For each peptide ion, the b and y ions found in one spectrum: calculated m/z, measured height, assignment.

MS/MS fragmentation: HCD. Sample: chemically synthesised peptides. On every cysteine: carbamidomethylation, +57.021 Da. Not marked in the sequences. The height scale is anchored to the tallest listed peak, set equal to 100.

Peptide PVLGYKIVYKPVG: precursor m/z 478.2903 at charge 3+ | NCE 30
moz=175.108, ab=5, annotation=y2 | moz=197.128, ab=82, annotation=b2 | moz=272.160, ab=100, annotation=y3 | moz=310.213, ab=13, annotation=b3 | moz=329.700, ab=5, annotation=b6^2+ |
moz=331.697, ab=2, annotation=y6^2+ | moz=367.234, ab=17, annotation=b4 | moz=386.242, ab=14, annotation=b7^2+ | moz=388.239, ab=2, annotation=y7^2+ | moz=400.255, ab=19, annotation=y4 |
moz=435.776, ab=3, annotation=b8^2+ | moz=452.287, ab=8, annotation=y8^2+ | moz=517.308, ab=1, annotation=b9^2+ | moz=530.297, ab=17, annotation=b5 | moz=533.818, ab=3, annotation=y9^2+ |
moz=562.329, ab=13, annotation=y10^2+ | moz=563.319, ab=34, annotation=y5 | moz=581.355, ab=8, annotation=b10^2+ | moz=618.871, ab=40, annotation=y11^2+ | moz=658.392, ab=20, annotation=b6 |
moz=662.387, ab=32, annotation=y6 | moz=668.405, ab=17, annotation=y12^2+ | moz=771.476, ab=3, annotation=b7 | moz=775.471, ab=15, annotation=y7 | moz=870.545, ab=2, annotation=b8 |
moz=903.566, ab=2, annotation=y8 | moz=1033.608, ab=2, annotation=b9 | moz=1123.651, ab=2, annotation=y10

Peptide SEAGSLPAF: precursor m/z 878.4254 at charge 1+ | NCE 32
moz=166.086, ab=2, annotation=y1 | moz=217.082, ab=13, annotation=b2 | moz=237.123, ab=11, annotation=y2 | moz=288.119, ab=11, annotation=b3 | moz=334.176, ab=100, annotation=y3 |
moz=345.140, ab=6, annotation=b4 | moz=432.173, ab=9, annotation=b5 | moz=447.260, ab=13, annotation=y4 | moz=545.257, ab=6, annotation=b6

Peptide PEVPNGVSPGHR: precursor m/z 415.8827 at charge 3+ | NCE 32
moz=175.119, ab=34, annotation=y1 | moz=227.103, ab=38, annotation=b2 | moz=233.630, ab=50, annotation=y4^2+ | moz=277.146, ab=14, annotation=y5^2+ | moz=312.178, ab=6, annotation=y2 |
moz=326.171, ab=30, annotation=b3 | moz=369.199, ab=29, annotation=y3 | moz=423.224, ab=9, annotation=b4 | moz=460.738, ab=3, annotation=y9^2+ | moz=466.252, ab=90, annotation=y4 |
moz=536.265, ab=7, annotation=b11^2+ | moz=537.267, ab=5, annotation=b5 | moz=553.284, ab=100, annotation=y5 | moz=594.288, ab=48, annotation=b6 | moz=652.353, ab=5, annotation=y6 |
moz=693.357, ab=11, annotation=b7 | moz=709.374, ab=5, annotation=y7 | moz=823.417, ab=5, annotation=y8

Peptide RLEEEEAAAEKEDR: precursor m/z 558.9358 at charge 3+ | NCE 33
moz=175.119, ab=47, annotation=y1 | moz=270.192, ab=6, annotation=b2 | moz=274.145, ab=18, annotation=y4^2+ | moz=290.146, ab=33, annotation=y2 | moz=329.164, ab=5, annotation=b5^2+ |
moz=338.667, ab=11, annotation=y5^2+ | moz=374.185, ab=54, annotation=y6^2+ | moz=393.685, ab=21, annotation=b6^2+ | moz=399.235, ab=14, annotation=b3 | moz=409.704, ab=51, annotation=y7^2+ |
moz=419.188, ab=42, annotation=y3 | moz=429.204, ab=28, annotation=b7^2+ | moz=445.222, ab=41, annotation=y8^2+ | moz=464.722, ab=14, annotation=b8^2+ | moz=500.241, ab=1, annotation=b9^2+ |
moz=509.744, ab=9, annotation=y9^2+ | moz=528.278, ab=30, annotation=b4 | moz=547.283, ab=76, annotation=y4 | moz=574.265, ab=4, annotation=y10^2+ | moz=638.786, ab=2, annotation=y11^2+ |
moz=657.320, ab=59, annotation=b5 | moz=676.326, ab=71, annotation=y5 | moz=693.331, ab=13, annotation=b12^2+ | moz=703.307, ab=2, annotation=y12^2+ | moz=747.363, ab=88, annotation=y6 |
moz=750.844, ab=22, annotation=b13^2+ | moz=759.850, ab=8, annotation=y13^2+ | moz=786.363, ab=100, annotation=b6 | moz=818.400, ab=49, annotation=y7 | moz=857.400, ab=73, annotation=b7 |
moz=889.437, ab=18, annotation=y8 | moz=928.437, ab=40, annotation=b8 | moz=999.474, ab=18, annotation=b9 | moz=1018.480, ab=4, annotation=y9 | moz=1128.517, ab=15, annotation=b10

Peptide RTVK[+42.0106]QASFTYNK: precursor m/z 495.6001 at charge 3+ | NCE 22
moz=147.113, ab=4, annotation=y1 | moz=261.156, ab=8, annotation=y2 | moz=263.137, ab=1, annotation=y4^2+ | moz=264.169, ab=48, annotation=b4^2+ | moz=328.198, ab=78, annotation=b5^2+ |
moz=336.671, ab=11, annotation=y5^2+ | moz=357.224, ab=16, annotation=b3 | moz=363.716, ab=58, annotation=b6^2+ | moz=380.187, ab=10, annotation=y6^2+ | moz=407.233, ab=23, annotation=b7^2+ |
moz=415.706, ab=4, annotation=y7^2+ | moz=424.219, ab=12, annotation=y3 | moz=479.735, ab=1, annotation=y8^2+ | moz=525.267, ab=35, annotation=y4 | moz=527.330, ab=44, annotation=b4 |
moz=531.291, ab=10, annotation=b9^2+ | moz=564.788, ab=5, annotation=y9^2+ | moz=655.389, ab=51, annotation=b5 | moz=672.335, ab=58, annotation=y5 | moz=726.426, ab=22, annotation=b6 |
moz=759.367, ab=100, annotation=y6 | moz=813.458, ab=9, annotation=b7 | moz=830.404, ab=51, annotation=y7 | moz=958.463, ab=14, annotation=y8

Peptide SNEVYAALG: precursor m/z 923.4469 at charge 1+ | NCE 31
moz=189.123, ab=4, annotation=y2 | moz=202.082, ab=35, annotation=b2 | moz=260.160, ab=5, annotation=y3 | moz=331.125, ab=100, annotation=b3 | moz=430.193, ab=42, annotation=b4 |
moz=593.257, ab=7, annotation=b5 | moz=664.294, ab=15, annotation=b6 | moz=735.331, ab=17, annotation=b7

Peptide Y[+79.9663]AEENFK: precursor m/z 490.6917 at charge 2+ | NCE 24
moz=147.113, ab=16, annotation=y1 | moz=294.181, ab=16, annotation=y2 | moz=315.074, ab=40, annotation=b2 | moz=369.177, ab=2, annotation=y6^2+ | moz=408.224, ab=19, annotation=y3 |
moz=444.117, ab=6, annotation=b3 | moz=537.267, ab=43, annotation=y4 | moz=573.159, ab=3, annotation=b4 | moz=666.309, ab=100, annotation=y5 | moz=687.202, ab=2, annotation=b5 |
moz=737.346, ab=40, annotation=y6 | moz=834.271, ab=4, annotation=b6

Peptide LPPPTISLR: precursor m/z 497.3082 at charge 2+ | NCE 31
moz=175.119, ab=2, annotation=y1 | moz=211.144, ab=18, annotation=b2 | moz=308.197, ab=1, annotation=b3 | moz=343.713, ab=12, annotation=y6^2+ | moz=392.240, ab=55, annotation=y7^2+ |
moz=440.766, ab=52, annotation=y8^2+ | moz=488.319, ab=1, annotation=y4 | moz=589.367, ab=3, annotation=y5 | moz=686.420, ab=26, annotation=y6 | moz=783.472, ab=100, annotation=y7 |
moz=880.525, ab=3, annotation=y8

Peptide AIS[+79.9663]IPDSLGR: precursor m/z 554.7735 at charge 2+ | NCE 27
moz=175.119, ab=2, annotation=y1 | moz=185.128, ab=9, annotation=b2 | moz=232.140, ab=1, annotation=y2 | moz=322.672, ab=7, annotation=y6^2+ | moz=352.127, ab=7, annotation=b3 |
moz=432.257, ab=6, annotation=y4 | moz=547.283, ab=2, annotation=y5 | moz=644.336, ab=100, annotation=y6 | moz=757.420, ab=5, annotation=y7 | moz=924.419, ab=13, annotation=y8

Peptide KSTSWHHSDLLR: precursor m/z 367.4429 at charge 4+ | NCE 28
moz=175.119, ab=61, annotation=y1 | moz=288.203, ab=100, annotation=y2 | moz=293.159, ab=6, annotation=y7^3+ | moz=302.177, ab=4, annotation=y5^2+ | moz=356.162, ab=6, annotation=b9^3+ |
moz=370.706, ab=38, annotation=y6^2+ | moz=384.197, ab=4, annotation=y9^3+ | moz=401.287, ab=59, annotation=y3 | moz=404.214, ab=7, annotation=b4 | moz=439.236, ab=72, annotation=y7^2+ |
moz=446.890, ab=28, annotation=y11^3+ | moz=516.314, ab=21, annotation=y4 | moz=532.275, ab=22, annotation=y8^2+ | moz=533.739, ab=13, annotation=b9^2+ | moz=575.791, ab=41, annotation=y9^2+ |
moz=603.346, ab=26, annotation=y5 | moz=626.315, ab=11, annotation=y10^2+ | moz=740.405, ab=32, annotation=y6

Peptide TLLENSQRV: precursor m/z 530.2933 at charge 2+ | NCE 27
moz=118.086, ab=4, annotation=y1 | moz=215.139, ab=56, annotation=b2 | moz=274.187, ab=5, annotation=y2 | moz=328.223, ab=12, annotation=b3 | moz=402.246, ab=4, annotation=y3 |
moz=423.227, ab=20, annotation=y7^2+ | moz=457.266, ab=6, annotation=b4 | moz=471.754, ab=6, annotation=b8^2+ | moz=479.769, ab=3, annotation=y8^2+ | moz=489.278, ab=18, annotation=y4 |
moz=603.321, ab=35, annotation=y5 | moz=732.363, ab=53, annotation=y6 | moz=845.448, ab=100, annotation=y7